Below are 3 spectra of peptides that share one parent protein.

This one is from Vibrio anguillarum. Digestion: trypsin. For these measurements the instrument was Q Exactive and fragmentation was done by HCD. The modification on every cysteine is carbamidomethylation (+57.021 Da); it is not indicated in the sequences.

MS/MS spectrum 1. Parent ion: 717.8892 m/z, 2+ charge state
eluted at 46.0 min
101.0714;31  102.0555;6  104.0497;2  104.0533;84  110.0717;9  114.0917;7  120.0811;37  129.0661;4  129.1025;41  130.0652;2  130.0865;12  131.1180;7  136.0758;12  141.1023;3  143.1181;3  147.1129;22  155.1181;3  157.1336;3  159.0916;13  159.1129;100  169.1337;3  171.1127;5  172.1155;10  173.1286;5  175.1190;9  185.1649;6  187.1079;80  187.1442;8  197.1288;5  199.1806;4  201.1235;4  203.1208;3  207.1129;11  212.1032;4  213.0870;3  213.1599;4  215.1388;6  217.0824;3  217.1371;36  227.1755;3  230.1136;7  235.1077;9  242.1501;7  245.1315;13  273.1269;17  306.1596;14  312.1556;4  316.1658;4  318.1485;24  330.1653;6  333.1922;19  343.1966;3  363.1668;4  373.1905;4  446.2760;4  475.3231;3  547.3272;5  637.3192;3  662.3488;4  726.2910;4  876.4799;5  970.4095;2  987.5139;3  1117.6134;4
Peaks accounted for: {"147.1129": "y1 +K", "333.1922": "y2 +W", "446.2760": "y3 +L", "547.3272": "y4 +T", "662.3488": "y5 +D", "876.4799": "y7 +TL", "187.1079": "b2 +SV", "318.1485": "b3 +M", "129.1025": "y1-H2O", "130.0865": "y1-NH3", "316.1658": "y2-NH3", "987.5139": "y8-NH3", "159.1129": "a2", "187.1442": "int TL-CO", "197.1288": "int TL-H2O", "212.1032": "int QT-H2O", "215.1388": "int TL", "217.0824": "int DT", "217.1371": "int ML-CO", "230.1136": "int QT", "242.1501": "int LQ", "245.1315": "int ML", "312.1556": "int TLD-H2O", "330.1653": "int TLD", "343.1966": "int LQT", "373.1905": "int MLQ", "101.0714": "imm. Q", "104.0533": "imm. M", "159.0916": "imm. W"}
Sequences that fit:
#1 SVMLQTLDTLWK [confident]

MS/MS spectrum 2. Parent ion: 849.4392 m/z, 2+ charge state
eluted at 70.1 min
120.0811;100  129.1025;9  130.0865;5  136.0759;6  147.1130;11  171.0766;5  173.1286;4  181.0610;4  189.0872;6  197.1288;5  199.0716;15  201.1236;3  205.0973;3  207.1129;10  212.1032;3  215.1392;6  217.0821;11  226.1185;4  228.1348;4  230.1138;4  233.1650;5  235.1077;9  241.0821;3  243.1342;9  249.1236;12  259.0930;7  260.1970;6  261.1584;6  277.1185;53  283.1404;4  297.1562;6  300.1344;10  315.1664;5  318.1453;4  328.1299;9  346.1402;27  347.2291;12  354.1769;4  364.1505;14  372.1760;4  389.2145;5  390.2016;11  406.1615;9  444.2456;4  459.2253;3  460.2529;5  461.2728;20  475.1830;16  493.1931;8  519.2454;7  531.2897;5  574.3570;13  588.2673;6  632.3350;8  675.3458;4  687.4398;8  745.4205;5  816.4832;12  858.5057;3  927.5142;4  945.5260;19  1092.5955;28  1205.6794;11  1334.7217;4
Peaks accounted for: {"147.1130": "y1 +K", "260.1970": "y2 +L", "347.2291": "y3 +S", "461.2728": "y4 +N", "574.3570": "y5 +L", "687.4398": "y6 +L", "816.4832": "y7 +E", "945.5260": "y8 +E", "1092.5955": "y9 +F", "1205.6794": "y10 +L", "1334.7217": "y11 +E", "217.0821": "b2 +ES", "364.1505": "b3 +F", "493.1931": "b4 +E", "129.1025": "y1-H2O", "130.0865": "y1-NH3", "444.2456": "y4-NH3", "927.5142": "y8-H2O", "199.0716": "b2-H2O", "346.1402": "b3-H2O", "475.1830": "b4-H2O", "588.2673": "b5-H2O", "189.0872": "a2", "173.1286": "int SL-CO", "201.1236": "int SL", "207.1129": "int SF-CO", "215.1392": "int EL-CO", "228.1348": "int LN", "233.1650": "int LF-CO", "235.1077": "int SF", "241.0821": "int EE-H2O", "243.1342": "int EL", "249.1236": "int FE-CO", "259.0930": "int EE", "261.1584": "int LF", "277.1185": "int FE", "297.1562": "int LNS-H2O", "315.1664": "int LNS", "372.1760": "int EEL", "390.2016": "int FEL", "406.1615": "int FEE", "519.2454": "int ELFE", "120.0811": "imm. F"}
Sequences that fit:
#1 ESFELFEELLNSLK [confident]

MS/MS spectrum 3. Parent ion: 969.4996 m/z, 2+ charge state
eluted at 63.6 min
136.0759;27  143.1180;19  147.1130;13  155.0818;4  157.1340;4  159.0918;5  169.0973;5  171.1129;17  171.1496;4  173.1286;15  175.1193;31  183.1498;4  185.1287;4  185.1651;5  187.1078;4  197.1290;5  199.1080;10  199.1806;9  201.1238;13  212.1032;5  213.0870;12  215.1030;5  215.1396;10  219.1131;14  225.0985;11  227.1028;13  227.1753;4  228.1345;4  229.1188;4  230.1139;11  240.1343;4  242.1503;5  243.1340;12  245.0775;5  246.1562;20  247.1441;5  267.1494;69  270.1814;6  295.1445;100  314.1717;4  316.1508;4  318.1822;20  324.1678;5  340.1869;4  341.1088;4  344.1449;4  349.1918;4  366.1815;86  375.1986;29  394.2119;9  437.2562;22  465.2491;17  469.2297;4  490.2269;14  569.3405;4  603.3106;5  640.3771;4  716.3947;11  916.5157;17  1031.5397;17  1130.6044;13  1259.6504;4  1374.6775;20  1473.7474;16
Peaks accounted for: {"175.1193": "y1 +R", "246.1562": "y2 +A", "375.1986": "y3 +E", "490.2269": "y4 +D", "603.3106": "y5 +I", "716.3947": "y6 +L", "916.5157": "y8 +SI", "1031.5397": "y9 +D", "1130.6044": "y10 +V", "1259.6504": "y11 +E", "1374.6775": "y12 +D", "1473.7474": "y13 +V", "295.1445": "b2 +FF", "366.1815": "b3 +A", "465.2491": "b4 +V", "267.1494": "a2", "437.2562": "a4", "143.1180": "int AV-CO", "171.1129": "int AV", "173.1286": "int SI-CO", "187.1078": "int VD-CO", "199.1806": "int IL-CO", "201.1238": "int SI", "215.1030": "int VD", "219.1131": "int FA", "227.1753": "int IL", "229.1188": "int EV", "245.0775": "int DE", "270.1814": "int AVV", "314.1717": "int VVD", "316.1508": "int DSI", "318.1822": "int FAV", "344.1449": "int VDE"}
Sequences that fit:
#1 FFAVVDEVDSILIDEAR [confident]

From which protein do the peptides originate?
Protein translocase subunit SecA (secA, A0ABR9Z3L9).

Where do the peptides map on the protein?
FFAVVDEVDSILIDEAR (204-220), SVMLQTLDTLWK (765-776), ESFELFEELLNSLK (806-819).

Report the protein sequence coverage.
Residue count: 43 covered of 908 total (5%).